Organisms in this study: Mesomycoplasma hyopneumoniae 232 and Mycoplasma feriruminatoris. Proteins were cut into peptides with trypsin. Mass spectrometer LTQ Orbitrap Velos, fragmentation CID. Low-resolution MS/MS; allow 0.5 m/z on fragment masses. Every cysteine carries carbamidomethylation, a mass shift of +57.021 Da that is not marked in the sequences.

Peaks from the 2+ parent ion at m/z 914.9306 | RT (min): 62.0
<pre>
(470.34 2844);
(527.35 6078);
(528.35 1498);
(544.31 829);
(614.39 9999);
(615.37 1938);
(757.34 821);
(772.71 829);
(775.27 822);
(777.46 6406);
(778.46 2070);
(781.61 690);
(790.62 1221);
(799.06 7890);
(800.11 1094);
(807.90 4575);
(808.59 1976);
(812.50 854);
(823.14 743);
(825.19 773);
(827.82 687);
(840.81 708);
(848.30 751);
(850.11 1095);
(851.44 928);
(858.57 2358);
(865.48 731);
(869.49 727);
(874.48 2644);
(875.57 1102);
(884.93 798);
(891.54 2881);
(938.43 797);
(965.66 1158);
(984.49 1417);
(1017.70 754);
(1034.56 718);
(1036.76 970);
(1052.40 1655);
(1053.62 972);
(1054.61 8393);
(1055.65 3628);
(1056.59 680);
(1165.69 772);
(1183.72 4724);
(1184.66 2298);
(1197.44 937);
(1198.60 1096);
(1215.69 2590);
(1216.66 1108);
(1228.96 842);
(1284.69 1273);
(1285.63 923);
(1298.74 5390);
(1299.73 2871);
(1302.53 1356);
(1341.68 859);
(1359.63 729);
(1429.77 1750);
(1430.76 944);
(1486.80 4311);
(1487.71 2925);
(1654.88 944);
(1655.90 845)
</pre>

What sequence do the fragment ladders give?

Taking the precursor at m/z 914.9306 with its charge of 2+, we get a neutral mass of 1827.847 Da.

Beginning at water plus a proton (19.018), read the y ions from the C-terminus:
y? 470.34: +451.32 = residues not identified by this step
y? 527.35: +57.01 = G
y? 614.39: +87.04 = S
y? 777.46: +163.07 = Y
y? 891.54: +114.08 = N
y? 1054.61: +163.07 = Y
y? 1183.72: +129.11 = E
y? 1298.74: +115.02 = D
y? 1429.77: +131.03 = M
y? 1486.80: +57.03 = G
Beyond the last y ion, up to the whole peptide (MH+): 342.05 = possibly R + W

b series, N-terminal residue first, counted from a proton (1.007):
b? 775.27: +774.26 = residues not identified by this step
b? 938.43: +163.16 = Y
b? 1052.40: +113.97 = N
b? 1215.69: +163.29 = Y
b? 1302.53: +86.84 = S
b? 1359.63: +57.10 = G
b? 1654.88: +295.25 = residues not identified by this step
Last b ion to whole peptide (MH+, less water): 155.96 = R

Reading, N- to C-terminus: [342.05]GMDEYNYSG[295.25]R (unresolved stretches are given as masses).

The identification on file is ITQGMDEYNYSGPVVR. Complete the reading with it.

Gap 342.05 -> ITQ (342.190)
Gap 295.25 -> PVV (295.190)
Total: 1827.846 Da calculated, 1827.847 Da from the precursor.

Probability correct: 0.99
Fragment assignments: 470.34 (y4) | 527.35 (y5) | 528.35 (y5 iso1) | 614.39 (y6) | 615.37 (y6 iso1) | 757.34 (b7-H2O) | 775.27 (b7) | 777.46 (y7) | 778.46 (y7 iso1) | 799.06 (y14-H2O^2) | 807.90 (y14^2) | 858.57 (y15^2) | 874.48 (y8-NH3) | 875.57 (y8-NH3 iso1) | 891.54 (y8) | 938.43 (b8) | 1034.56 (b9-H2O) | 1052.40 (b9) | 1054.61 (y9) | 1055.65 (y9 iso1) | 1165.69 (y10-H2O) | 1183.72 (y10) | 1184.66 (y10 iso1) | 1197.44 (b10-H2O) | 1198.60 (b10-NH3) | 1215.69 (b10) | 1216.66 (b10 iso1) | 1284.69 (b11-H2O) | 1285.63 (b11-H2O iso1) | 1298.74 (y11) | 1299.73 (y11 iso1) | 1302.53 (b11) | 1341.68 (b12-H2O) | 1359.63 (b12) | 1429.77 (y12) | 1430.76 (y12 iso1) | 1486.80 (y13) | 1487.71 (y13 iso1) | 1654.88 (b15) | 1655.90 (b15 iso1)